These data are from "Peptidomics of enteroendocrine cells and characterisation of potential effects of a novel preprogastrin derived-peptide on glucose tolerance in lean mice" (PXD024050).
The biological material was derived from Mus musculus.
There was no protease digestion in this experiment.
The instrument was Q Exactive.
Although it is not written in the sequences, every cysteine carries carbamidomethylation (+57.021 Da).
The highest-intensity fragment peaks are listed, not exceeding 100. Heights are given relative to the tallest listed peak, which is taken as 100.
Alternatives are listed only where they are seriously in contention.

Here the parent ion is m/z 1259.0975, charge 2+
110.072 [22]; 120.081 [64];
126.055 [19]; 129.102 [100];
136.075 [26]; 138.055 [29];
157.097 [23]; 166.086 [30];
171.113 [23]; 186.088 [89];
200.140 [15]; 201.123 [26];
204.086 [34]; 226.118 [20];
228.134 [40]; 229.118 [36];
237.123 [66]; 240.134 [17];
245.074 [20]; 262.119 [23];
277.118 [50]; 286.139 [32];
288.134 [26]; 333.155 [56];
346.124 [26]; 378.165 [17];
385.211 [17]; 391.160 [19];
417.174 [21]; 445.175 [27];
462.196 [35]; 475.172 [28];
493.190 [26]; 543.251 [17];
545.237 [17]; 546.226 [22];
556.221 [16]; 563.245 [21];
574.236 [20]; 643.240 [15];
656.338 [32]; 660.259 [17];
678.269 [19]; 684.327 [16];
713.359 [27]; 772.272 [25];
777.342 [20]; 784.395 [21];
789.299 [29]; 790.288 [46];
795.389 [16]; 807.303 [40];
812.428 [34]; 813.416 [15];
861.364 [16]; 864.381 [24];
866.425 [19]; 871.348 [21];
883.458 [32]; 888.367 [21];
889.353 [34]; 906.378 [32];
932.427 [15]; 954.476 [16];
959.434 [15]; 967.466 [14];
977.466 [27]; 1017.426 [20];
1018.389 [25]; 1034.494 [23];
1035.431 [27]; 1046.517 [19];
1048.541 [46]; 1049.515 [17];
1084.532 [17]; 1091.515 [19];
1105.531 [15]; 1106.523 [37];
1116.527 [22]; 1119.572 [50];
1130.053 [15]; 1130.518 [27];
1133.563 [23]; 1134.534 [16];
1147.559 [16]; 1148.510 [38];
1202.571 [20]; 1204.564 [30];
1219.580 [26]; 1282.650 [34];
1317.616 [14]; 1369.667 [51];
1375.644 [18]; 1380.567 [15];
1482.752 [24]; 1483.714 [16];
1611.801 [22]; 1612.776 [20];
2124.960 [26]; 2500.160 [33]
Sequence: ANFETDEVELSYAKNGQDLGVAF 0.99
Elemental formula: C111H165N27O40; Intensity explained: 59%; Cleavages seen: 16 of 22; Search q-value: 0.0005
Annotated peaks: y1 at 166.086 | y2 at 237.123 | y10 at 1048.541 | y11 at 1119.572 | y12 at 1282.650 | y13 at 1369.667 | y14 at 1482.752 | y15 at 1611.801 | b2 at 186.088 | b3 at 333.155 | b4 at 462.196 | b5 at 563.245 | b6 at 678.269 | b7 at 807.303 | b8 at 906.378 | b9 at 1035.431 | b10 at 1148.510 | b19 at 2124.960 | b20^2 at 1091.515 | b4-NH3 at 445.175 | b5-H2O at 545.237 | b5-NH3 at 546.226 | b6-H2O at 660.259 | b7-H2O at 789.299 | b7-NH3 at 790.288 | b8-H2O at 888.367 | b8-NH3 at 889.353 | b9-H2O at 1017.426 | b9-NH3 at 1018.389 | b10-H2O at 1130.518 | internal-GV-CO at 129.102 | internal-GV at 157.097 | internal-LG at 171.113 | internal-AK at 200.140 | internal-LS at 201.123 | internal-GVA at 228.134 | internal-EV at 229.118 | internal-DE at 245.074 | internal-NF at 262.119 | internal-FE at 277.118 | internal-DLG at 286.139 | internal-ETD at 346.124 | internal-FET at 378.165 | internal-DLGV at 385.211 | internal-NFE at 391.160 | internal-FETD at 493.190 | Imm-F at 120.081 | Imm-Y at 136.075